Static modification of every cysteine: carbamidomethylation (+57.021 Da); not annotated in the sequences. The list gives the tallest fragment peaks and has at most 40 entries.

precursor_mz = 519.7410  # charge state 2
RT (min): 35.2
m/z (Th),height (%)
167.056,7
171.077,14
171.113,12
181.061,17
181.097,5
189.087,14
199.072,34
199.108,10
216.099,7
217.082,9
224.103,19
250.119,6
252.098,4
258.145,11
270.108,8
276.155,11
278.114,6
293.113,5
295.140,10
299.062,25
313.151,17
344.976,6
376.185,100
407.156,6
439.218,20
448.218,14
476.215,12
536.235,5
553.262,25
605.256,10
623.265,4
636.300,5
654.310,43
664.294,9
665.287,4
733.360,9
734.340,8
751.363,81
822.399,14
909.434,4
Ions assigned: y2 +EK 276.155; y3 +Y 439.218; y4 +N 553.262; y5 +T 654.310; y6 +P 751.363; y6 2+ 376.185; y7 +A 822.399; y8 +S 909.434; b2 +ES 217.082; y2-H2O 258.145; y4-NH3 536.235; y5-H2O 636.300; y6-NH3 734.340; b2-H2O 199.072; b3-H2O 270.108; a2 189.087; int. PT-CO 171.113; int. PT-H2O 181.097; int. PT 199.108; int. TN 216.099; int. NY-CO 250.119; int. NY 278.114; int. YE 293.113; int. PTN-H2O 295.140; int. PTN 313.151; int. NYE 407.156; int. PTNY 476.215; int. PTNYE 605.256
Peptide call: ESAPTNYEK
Chance of being right: 99%
Modifications: none
Molecular formula: C44H67N11O18
Monoisotopic mass: 1037.4666 Da
Matched intensity: 79%
Protein match: Uncharacterized protein (SPO3431, Q5LMY1)
Residues: 47-55

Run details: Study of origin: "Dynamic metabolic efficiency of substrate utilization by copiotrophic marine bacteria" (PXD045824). The study's record names Alteromonas macleodii and Ruegeria pomeroyi DSS-3. Two copiotrophic marine bacteria, Ruegeria pomeroyi DSS-3 and Alteromonas macleodii MIT1002, were grown in batch culture on glucose, acetate, or both at equal carbon equivalents. Growth, uptake, respiration and gene and protein expression were followed through the growth cycle to understand determinants of bacterial growth and carbon use efficiency. Proteomes of biological triplicates were measured by label-free LC-MS/MS. Experimental condition: strain: DSS-3; material: cells; medium: acetate. Proteolytic enzyme: trypsin. What were the spectra measured on? Orbitrap Fusion.